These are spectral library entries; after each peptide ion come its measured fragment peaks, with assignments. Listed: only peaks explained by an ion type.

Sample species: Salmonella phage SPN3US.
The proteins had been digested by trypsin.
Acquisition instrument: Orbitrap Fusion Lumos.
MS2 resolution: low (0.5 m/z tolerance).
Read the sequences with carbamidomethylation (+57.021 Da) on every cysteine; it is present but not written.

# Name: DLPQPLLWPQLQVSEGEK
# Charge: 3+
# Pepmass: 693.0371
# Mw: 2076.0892
#MZ,I(rel) %,Annotation
129.2,40,y1-H2O
147.2,22,y1
159.1,65,Imm-W
201.2,83,a2
229.2,20,b2
298.2,21,a3
333.2,18,y3
436.2,31,b4-H2O
454.3,17,b4
500.3,17,y9-H2O++
549.3,94,y5
557.8,100,y10++
648.3,36,y6
758.4,17,y7-H2O
759.4,28,y7-NH3 or b7-H2O
776.4,42,y7
889.5,58,y8
1017.5,21,y9
1114.5,58,y10
How sure: 99%

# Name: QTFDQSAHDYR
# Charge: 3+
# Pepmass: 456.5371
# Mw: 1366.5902
#MZ,I(rel) %,Annotation
110.1,100,Imm-H
120.2,98,Imm-F
175.2,27,y1
212.1,13,b2-H2O
295.9,56,y4++
331.3,14,y5++ or y8+++
338.2,94,y2
453.2,31,y3
474.2,16,b4-H2O
496.3,28,y8++
569.7,11,y9++
590.2,32,y4
661.3,19,y5
748.3,33,y6
How sure: 99%

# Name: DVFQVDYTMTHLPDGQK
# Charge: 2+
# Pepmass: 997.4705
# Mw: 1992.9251
#MZ,I(rel) %,Annotation
104.0,20,Imm-M
120.0,23,Imm-F
129.1,68,y1-H2O
147.1,100,y1
187.1,22,a2
215.2,27,b2
258.1,18,y2-NH3
315.1,24,y3-NH3
332.2,20,y3
447.2,20,y4
490.2,27,b4
544.2,48,y5
657.3,22,y6
988.4,18,parent-H2O++
How sure: 99%

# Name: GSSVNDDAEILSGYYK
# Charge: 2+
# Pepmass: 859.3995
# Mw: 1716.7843
#MZ,I(rel) %,Annotation
129.2,24,y1-H2O
136.2,35,Imm-Y
147.1,36,y1
214.1,100,b3-H2O
232.1,20,b3
303.2,22,a4
310.2,62,y2
313.1,37,b4-H2O
428.2,16,b5-NH3
473.2,27,y3
530.3,54,y4
617.3,88,y5
658.2,25,b7-NH3
730.3,74,y6
843.5,41,y7
972.4,25,y8
1043.5,27,y9
How sure: 99%